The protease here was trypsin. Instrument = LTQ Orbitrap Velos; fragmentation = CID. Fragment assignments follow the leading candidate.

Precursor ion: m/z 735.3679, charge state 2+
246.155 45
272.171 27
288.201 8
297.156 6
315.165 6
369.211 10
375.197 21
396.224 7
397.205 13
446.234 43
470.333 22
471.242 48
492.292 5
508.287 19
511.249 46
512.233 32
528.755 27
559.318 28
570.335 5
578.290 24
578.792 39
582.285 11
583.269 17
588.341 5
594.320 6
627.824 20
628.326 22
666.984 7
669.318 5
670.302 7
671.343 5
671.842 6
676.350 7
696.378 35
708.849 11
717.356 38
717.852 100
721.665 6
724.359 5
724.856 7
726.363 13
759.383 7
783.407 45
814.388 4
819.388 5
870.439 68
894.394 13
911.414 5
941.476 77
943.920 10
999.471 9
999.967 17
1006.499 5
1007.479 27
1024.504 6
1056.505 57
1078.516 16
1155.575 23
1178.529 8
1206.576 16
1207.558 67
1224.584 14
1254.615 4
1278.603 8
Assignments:
246.155: y2
297.156: b3-18
315.165: b3
375.197: y3
396.224: b4-18
397.205: b4-17
446.234: y4
471.242: y9^2
511.249: b5-18
512.233: b5-17
528.755: y10^2
559.318: y5
578.290: y11^2
582.285: b6-18
583.269: b6-17
627.824: y12^2
628.326: y12^2 iso1
669.318: b7-18
670.302: b7-17
671.343: y13^2
671.842: y13^2 iso1
696.378: y6
726.363: prec-18^2
783.407: y7
870.439: y8
894.394: b9-17
911.414: b9
941.476: y9
1006.499: b10-18
1007.479: b10-17
1024.504: b10
1056.505: y10
1078.516: b11-17
1155.575: y11
1206.576: b12-18
1207.558: b12-17
1224.584: b12
1278.603: b13-17
Possible sequences: {"QSVVDASSHLAEAR": "firm, 99%"}
Molecular formula: C60H100N20O23
Monoisotopic mass: 1468.7270 Da
Precursor mass error: -3.9 ppm
Matched intensity: 71%
Backbone bonds with an ion: 12 of 13